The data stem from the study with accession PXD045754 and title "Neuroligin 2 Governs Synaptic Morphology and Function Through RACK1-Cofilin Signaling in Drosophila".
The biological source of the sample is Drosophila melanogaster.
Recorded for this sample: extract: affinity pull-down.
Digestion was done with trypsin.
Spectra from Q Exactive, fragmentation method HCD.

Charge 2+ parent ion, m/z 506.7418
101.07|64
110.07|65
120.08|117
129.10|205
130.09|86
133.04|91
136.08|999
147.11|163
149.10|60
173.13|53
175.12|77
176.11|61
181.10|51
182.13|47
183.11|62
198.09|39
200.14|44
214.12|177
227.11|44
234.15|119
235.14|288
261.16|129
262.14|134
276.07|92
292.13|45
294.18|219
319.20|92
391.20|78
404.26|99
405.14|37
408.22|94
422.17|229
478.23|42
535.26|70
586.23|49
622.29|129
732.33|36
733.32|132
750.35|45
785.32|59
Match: VYQSLC(cam)DK, 99%
PTMs: carbamidomethylation on C6
Molecular formula: C43H69N11O15S
Theoretical neutral mass: 1011.4695 Da
Precursor mass error: -0.5 ppm
Matched intensity: 60%
Cleavages seen: 6 of 7
Order not shown by the fragments: V1-Y2
Peak labels:
101.07|64 immonium Q
110.07|65 unknown
120.08|117 unknown
129.10|205 y_1-H2O
130.09|86 y_1-NH3
133.04|91 immonium C(cam)
136.08|999 immonium Y
147.11|163 y_1
149.10|60 unknown
173.13|53 unknown
175.12|77 unknown
176.11|61 unknown
181.10|51 unknown
182.13|47 unknown
183.11|62 unknown
198.09|39 unknown
200.14|44 unknown
214.12|177 unknown
227.11|44 unknown
234.15|119 unknown
235.14|288 a_2
261.16|129 unknown
262.14|134 y_2
276.07|92 internal C(cam)D
292.13|45 internal YQ
294.18|219 unknown
319.20|92 unknown
391.20|78 b_3
404.26|99 unknown
405.14|37 y_3-NH3
408.22|94 unknown
422.17|229 y_3
478.23|42 b_4
535.26|70 y_4
586.23|49 unknown
622.29|129 y_5
732.33|36 y_6-H2O
733.32|132 unknown
750.35|45 y_6
785.32|59 unknown